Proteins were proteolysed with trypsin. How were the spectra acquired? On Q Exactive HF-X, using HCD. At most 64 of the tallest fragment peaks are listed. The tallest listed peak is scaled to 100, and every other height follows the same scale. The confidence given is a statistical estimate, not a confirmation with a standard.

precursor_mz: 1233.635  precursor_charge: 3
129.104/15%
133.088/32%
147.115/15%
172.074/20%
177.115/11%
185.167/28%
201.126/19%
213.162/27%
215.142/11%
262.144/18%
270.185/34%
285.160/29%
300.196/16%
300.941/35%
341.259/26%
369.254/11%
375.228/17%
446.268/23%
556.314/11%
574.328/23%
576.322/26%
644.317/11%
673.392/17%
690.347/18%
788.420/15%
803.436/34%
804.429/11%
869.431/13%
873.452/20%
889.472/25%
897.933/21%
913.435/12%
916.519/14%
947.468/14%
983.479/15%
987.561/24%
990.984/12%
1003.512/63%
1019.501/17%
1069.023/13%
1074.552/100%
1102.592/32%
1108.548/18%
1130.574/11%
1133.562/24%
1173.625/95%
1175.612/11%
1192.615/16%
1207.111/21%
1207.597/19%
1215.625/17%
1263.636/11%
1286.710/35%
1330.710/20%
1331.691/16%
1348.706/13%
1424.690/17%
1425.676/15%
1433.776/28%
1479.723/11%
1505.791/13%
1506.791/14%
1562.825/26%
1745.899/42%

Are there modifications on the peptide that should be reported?
Yes. Modification(s): oxidation on M15.

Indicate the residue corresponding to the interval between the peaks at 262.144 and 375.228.
The two peaks differ by 113.084; this matches leucine or isoleucine (L/I), residue mass 113.084.

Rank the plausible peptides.
VIGVGGGGSNAVNHM(ox)IEEGVSGVEFIVANTDVQALDK
Confidence: 99%

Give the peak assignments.
147.12 y1 +K | 262.14 y2 +D | 375.23 y3 +L | 446.27 y4 +A | 574.33 y5 +Q | 673.39 y6 +V | 788.42 y7 +D | 889.47 y8 +T | 1003.51 y9 +N | 1074.55 y10 +A | 1173.63 y11 +V | 1286.71 y12 +I | 1433.78 y13 +F | 1562.83 y14 +E | 213.16 b2 +VI | 270.19 b3 +G | 369.25 b4 +V | 869.43 b18^2 | 897.93 b19^2 +G | 947.47 b20^2 +V | 990.98 b21^2 +S | 1019.50 b22^2 +G | 1069.02 b23^2 +V | 1133.56 b24^2 +E | 1207.11 b25^2 +F | 1263.64 b26^2 +I | 1348.71 b28^2 +VA | 129.10 y1-18 | 556.31 y5-18 | 185.17 a2 | 341.26 a4 | 172.07 internal GGG | 285.16 internal NAV

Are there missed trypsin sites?
No missed cleavages.

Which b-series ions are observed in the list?
b2, b3, b4, b18, b19, b20, b21, b22, b23, b24, b25, b26 and b28.